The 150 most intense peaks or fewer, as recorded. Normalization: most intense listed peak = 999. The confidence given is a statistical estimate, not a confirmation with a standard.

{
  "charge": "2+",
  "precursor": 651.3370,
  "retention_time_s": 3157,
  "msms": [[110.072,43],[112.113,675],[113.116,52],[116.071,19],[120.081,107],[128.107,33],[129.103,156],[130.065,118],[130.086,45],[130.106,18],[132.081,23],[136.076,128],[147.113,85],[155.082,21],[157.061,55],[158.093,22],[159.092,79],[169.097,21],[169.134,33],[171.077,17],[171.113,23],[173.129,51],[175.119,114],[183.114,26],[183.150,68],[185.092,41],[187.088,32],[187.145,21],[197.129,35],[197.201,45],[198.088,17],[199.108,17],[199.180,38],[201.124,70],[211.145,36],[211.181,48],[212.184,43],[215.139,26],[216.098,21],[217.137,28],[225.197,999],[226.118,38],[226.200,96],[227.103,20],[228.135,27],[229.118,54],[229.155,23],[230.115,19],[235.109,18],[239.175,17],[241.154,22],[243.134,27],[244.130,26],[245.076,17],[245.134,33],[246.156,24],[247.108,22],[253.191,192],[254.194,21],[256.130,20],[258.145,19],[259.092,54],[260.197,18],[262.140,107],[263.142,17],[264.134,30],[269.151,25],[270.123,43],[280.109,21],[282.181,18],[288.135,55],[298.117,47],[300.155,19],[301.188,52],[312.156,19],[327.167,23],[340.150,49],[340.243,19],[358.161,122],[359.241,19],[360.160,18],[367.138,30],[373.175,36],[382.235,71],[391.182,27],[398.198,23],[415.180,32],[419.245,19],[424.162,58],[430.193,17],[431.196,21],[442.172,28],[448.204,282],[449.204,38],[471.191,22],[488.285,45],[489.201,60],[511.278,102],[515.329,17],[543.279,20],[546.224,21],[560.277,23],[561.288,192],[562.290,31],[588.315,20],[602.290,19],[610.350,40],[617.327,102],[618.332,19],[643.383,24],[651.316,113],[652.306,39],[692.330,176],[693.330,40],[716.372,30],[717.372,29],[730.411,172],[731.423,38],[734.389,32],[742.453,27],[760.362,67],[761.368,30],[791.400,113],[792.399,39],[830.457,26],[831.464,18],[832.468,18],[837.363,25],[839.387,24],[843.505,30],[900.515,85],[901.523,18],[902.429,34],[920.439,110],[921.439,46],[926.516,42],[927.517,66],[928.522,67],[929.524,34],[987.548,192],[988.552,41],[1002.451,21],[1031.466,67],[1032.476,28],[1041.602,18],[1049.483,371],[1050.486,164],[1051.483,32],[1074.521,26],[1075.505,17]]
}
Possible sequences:
1. (+26)-LIEEVMIGEDK: 80%
Observed mass: 1300.659 Da
Fragment matches:
a_1: 112.113
a_1 iso1: 113.116
y_1-H2O: 129.103
y_1-NH3: 130.086
y_1-H2O iso1: 130.106
y_1: 147.113
internal IG: 171.113
internal EV-CO: 201.124
internal IE-CO: 215.139
internal MI-CO: 217.137
a_2: 225.197
a_2 iso1: 226.200
internal EV: 229.118
internal IE: 243.134
y_2-H2O: 244.130
internal ED: 245.076
internal MI: 245.134
b_2: 253.191
b_2 iso1: 254.194
internal EE: 259.092
y_2: 262.140
y_2 iso1: 263.142
internal IGE: 300.155
internal EEV-H2O: 340.150
internal EEV: 358.161
internal EVM: 360.160
y_3-H2O: 373.175
b_3: 382.235
y_3: 391.182
internal IGED: 415.180
y_4-H2O: 430.193
internal MIGE: 431.196
y_4: 448.204
y_4 iso1: 449.204
internal EEVM: 489.201
b_4: 511.278
y_5-H2O: 543.279
y_5: 561.288
y_5 iso1: 562.290
b_5: 610.350
y_6: 692.330
y_6 iso1: 693.330
y_7: 791.400
y_7 iso1: 792.399
y_8-H2O: 902.429
y_8: 920.439
y_8 iso1: 921.439
y_9-H2O: 1031.466
y_9-H2O iso1: 1032.476
y_9: 1049.483
y_9 iso1: 1050.486
y_9 iso2: 1051.483

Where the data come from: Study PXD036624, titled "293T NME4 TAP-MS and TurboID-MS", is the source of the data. Sample: Homo sapiens. Sample details: strain: HEK293T; material: cells; treatment: bait: NME4. Protein digestion was performed with trypsin. Fragment spectra were generated by HCD and measured on Q Exactive HF.